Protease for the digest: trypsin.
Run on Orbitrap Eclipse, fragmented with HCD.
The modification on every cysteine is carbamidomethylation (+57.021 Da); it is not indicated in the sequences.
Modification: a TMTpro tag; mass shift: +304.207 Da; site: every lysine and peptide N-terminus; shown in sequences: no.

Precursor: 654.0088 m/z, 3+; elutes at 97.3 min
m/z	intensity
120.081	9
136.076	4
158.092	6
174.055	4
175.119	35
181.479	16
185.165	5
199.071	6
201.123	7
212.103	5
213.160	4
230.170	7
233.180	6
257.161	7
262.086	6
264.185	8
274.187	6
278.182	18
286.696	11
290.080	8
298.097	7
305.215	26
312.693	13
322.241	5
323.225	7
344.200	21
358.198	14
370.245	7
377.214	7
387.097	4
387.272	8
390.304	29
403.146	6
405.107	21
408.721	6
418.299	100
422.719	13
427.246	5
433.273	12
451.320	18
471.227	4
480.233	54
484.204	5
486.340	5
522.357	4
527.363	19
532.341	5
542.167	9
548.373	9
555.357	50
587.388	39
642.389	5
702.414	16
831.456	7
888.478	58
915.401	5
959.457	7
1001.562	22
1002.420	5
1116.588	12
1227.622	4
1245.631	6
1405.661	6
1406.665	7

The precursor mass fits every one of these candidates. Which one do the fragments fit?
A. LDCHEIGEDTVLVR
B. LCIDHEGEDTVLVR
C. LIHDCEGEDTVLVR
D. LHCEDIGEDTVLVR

D fits best. Ion matches (b and y): 12 for A, 9 for B, 9 for C and 19 for D.

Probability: 0.99
Ion assignments:
  158.092 y1-NH3
  175.119 y1
  185.165 internal VL-CO
  201.123 internal TV
  213.160 internal VL
  257.161 y2-NH3
  262.086 internal CE-CO
  274.187 y2
  278.182 b2++
  290.080 internal CE
  298.097 internal HC
  305.215 tag ion
  358.198 b3++
  370.245 y3-NH3
  387.097 internal CED-H2O
  387.272 y3
  390.304 a1
  403.146 internal GEDT
  405.107 internal CED
  418.299 b1
  422.719 b4++
  471.227 b5-H2O++
  480.233 b5++
  486.340 y4
  527.363 a2
  542.167 internal HCED
  555.357 b2
  587.388 y5
  702.414 y6
  831.456 y7
  888.478 y8
  959.457 b5
  1001.562 y9
  1116.588 y10
  1227.622 y11-H2O
  1245.631 y11
  1405.661 y12
  1406.665 y12 isotope